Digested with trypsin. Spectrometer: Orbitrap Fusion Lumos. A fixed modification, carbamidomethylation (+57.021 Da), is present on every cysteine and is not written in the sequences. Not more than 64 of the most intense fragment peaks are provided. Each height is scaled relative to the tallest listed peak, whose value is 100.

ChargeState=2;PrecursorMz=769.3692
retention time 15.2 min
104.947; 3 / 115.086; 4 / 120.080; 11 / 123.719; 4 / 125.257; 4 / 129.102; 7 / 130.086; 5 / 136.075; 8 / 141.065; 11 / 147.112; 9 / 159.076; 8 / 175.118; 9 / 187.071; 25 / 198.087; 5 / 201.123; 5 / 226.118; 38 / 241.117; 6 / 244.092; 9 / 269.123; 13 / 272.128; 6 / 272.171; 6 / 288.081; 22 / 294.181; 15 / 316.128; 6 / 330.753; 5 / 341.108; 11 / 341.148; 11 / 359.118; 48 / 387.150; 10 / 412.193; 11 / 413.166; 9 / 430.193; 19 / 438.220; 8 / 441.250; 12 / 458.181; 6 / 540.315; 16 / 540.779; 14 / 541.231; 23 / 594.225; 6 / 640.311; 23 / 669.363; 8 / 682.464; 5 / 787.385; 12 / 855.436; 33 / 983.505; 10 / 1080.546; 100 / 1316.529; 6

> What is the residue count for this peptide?
The peptide has 13 residues.

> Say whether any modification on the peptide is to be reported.
No reportable modification.

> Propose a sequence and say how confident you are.
ADGDVPQWEVFFK
Reliability: very strong, 99%

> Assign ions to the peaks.
120.080	immonium F
129.102	y1-H2O
130.086	y1-NH3
147.112	y1
159.076	a2
187.071	b2
226.118	int PQ
244.092	b3
288.081	int DGD
294.181	y2
316.128	int WE
341.108	b4-H2O
359.118	b4
387.150	int DGDV
430.193	a5
441.250	y3
458.181	b5
540.315	y4
540.779	y8²⁺
640.311	int PQWEV
669.363	y5
855.436	y6
983.505	y7
1080.546	y8